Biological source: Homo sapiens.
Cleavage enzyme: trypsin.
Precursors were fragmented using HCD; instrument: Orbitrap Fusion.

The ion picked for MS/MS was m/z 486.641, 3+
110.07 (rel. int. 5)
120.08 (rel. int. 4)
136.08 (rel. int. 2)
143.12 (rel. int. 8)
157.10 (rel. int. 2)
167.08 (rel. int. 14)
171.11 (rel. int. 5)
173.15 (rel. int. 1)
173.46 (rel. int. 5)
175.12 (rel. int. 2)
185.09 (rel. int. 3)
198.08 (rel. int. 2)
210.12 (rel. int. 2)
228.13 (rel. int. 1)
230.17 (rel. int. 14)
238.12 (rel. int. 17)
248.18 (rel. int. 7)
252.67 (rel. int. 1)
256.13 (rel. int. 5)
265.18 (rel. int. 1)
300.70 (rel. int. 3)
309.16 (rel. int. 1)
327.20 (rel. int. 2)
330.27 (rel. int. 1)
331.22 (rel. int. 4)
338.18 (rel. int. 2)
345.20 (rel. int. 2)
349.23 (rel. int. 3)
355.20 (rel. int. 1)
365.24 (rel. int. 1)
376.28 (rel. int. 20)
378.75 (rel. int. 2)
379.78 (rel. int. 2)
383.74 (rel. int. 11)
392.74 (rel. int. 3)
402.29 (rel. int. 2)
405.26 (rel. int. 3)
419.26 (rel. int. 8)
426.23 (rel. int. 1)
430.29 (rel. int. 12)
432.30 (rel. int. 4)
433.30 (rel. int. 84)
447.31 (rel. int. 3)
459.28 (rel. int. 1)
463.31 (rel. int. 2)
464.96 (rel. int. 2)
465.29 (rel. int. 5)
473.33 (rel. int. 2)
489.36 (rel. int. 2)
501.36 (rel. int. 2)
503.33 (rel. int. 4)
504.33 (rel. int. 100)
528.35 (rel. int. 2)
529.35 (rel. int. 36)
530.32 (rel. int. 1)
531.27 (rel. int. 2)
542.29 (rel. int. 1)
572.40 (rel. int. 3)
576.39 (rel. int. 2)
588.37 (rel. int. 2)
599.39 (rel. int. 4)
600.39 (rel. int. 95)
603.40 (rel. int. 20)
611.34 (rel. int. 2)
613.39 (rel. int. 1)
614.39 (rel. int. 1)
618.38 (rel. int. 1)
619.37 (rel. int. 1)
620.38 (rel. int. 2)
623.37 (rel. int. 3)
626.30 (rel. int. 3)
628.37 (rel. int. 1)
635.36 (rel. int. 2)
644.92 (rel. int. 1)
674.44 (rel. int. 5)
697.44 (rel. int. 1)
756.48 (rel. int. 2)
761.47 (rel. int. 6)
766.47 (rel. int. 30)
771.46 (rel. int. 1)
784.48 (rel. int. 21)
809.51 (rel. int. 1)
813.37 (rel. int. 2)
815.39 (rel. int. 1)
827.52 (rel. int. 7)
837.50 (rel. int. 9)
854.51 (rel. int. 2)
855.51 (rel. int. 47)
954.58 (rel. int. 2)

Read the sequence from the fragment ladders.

Precursor m/z 486.641 at 3+ works out to 1456.901 Da neutral mass.

y ladder, read from the C-terminal end, beginning with water plus a proton (19.018):
y1 376.28: +357.26 = K(+229.16)
y2 433.30: +57.02 = G
y3 504.33: +71.03 = A
y4 603.40: +99.07 = V
y5 674.44: +71.04 = A
y6 761.47: +87.03 = S
Step from the final y ion to the whole peptide (MH+): 696.44 = residues left unassigned

Start at 1.007 (a proton) and follow the b series from the N-terminus:
b1 331.22: +330.21 = T with the terminal +229.16
b2 430.29: +99.07 = V
b3 529.35: +99.06 = V
b4 600.39: +71.04 = A
b5 697.44: +97.05 = P
b6 784.48: +87.04 = S
b7 855.51: +71.03 = A
b8 954.58: +99.07 = V
From the final b ion to the full peptide (MH+, water subtracted): 485.32 = a gap (could be K(+229.16) + Q, in either order)

Answer: the peptide is [+229.1629]-TVVAPSAVAGK[+229.1629], with calculated mass 1456.902 Da.

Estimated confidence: confident, 99%
Ions assigned: internal-VA-CO = 143.12 | internal-PS-CO = 157.10 | internal-PS-H2O = 167.08 | internal-VA = 171.11 | internal-PS = 185.09 | internal-VAG = 228.13 | whole tag = 230.17 | internal-APS-H2O = 238.12 | y3++ = 252.67 | internal-APS = 256.13 | b1+ = 331.22 | internal-VAPS = 355.20 | y1+ = 376.28 | a2+ = 402.29 | internal-PSAVA = 426.23 | b2+ = 430.29 | y2+ = 433.30 | a3+ = 501.36 | y3+ = 504.33 | b3+ = 529.35 | a4+ = 572.40 | b4+ = 600.39 | y4+ = 603.40 | y5+ = 674.44 | b5+ = 697.44 | a6+ = 756.48 | y6+ = 761.47 | b6-H2O+ = 766.47 | b6+ = 784.48 | a7+ = 827.52 | b7-H2O+ = 837.50 | b7+ = 855.51 | b8+ = 954.58